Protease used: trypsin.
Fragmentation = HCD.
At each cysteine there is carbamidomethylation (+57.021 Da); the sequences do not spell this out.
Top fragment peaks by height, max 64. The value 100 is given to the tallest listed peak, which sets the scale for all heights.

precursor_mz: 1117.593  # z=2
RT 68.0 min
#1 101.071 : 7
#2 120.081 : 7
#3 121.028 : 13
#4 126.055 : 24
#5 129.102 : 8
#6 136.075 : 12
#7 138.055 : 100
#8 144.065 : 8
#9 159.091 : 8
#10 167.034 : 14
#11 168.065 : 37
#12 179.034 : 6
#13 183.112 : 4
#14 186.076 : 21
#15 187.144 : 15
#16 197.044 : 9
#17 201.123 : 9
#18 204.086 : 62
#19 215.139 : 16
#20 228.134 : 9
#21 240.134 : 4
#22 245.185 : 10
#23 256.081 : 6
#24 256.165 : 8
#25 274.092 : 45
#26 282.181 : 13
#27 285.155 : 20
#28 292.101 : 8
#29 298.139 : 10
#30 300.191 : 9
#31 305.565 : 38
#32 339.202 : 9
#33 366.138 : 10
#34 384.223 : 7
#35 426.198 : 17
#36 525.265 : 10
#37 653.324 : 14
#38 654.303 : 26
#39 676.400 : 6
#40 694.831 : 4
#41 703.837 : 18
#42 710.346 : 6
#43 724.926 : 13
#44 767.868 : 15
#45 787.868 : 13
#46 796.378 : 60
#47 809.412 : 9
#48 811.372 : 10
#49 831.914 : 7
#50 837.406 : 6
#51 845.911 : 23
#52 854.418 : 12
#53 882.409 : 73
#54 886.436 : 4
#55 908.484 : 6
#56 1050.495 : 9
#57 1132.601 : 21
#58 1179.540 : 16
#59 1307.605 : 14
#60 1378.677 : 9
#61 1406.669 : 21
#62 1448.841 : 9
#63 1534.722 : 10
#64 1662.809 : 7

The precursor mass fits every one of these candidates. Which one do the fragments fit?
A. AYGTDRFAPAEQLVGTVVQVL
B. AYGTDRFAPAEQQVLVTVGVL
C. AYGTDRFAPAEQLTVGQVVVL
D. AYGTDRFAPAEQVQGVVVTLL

Chosen: D (AYGTDRFAPAEQVQGVVVTLL). The b and y ion matches total 6 for A, 8 for B, 6 for C and 13 for D.

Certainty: 99%
Explained peaks: 245.185 y2, 811.372 b7, 882.409 b8, 1050.495 b10, 1179.540 b11, 1307.605 b12, 654.303 b12++, 1406.669 b13, 703.837 b13++, 1534.722 b14, 767.868 b14++, 796.378 b15++, 845.911 b16++, 694.831 b13-H2O++, 787.868 b15-NH3++, 837.406 b16-NH3++, 886.436 b17-H2O++, 854.418 a8, 1378.677 a13, 240.134 int APA, 256.165 int GVV, 282.181 int VVT-H2O, 285.155 int VQG, 298.139 int PAE, 300.191 int VVT, 384.223 int VQGV, 426.198 int PAEQ, 525.265 int PAEQV, 653.324 int PAEQVQ, 101.071 imm Q, 120.081 imm F, 136.075 imm Y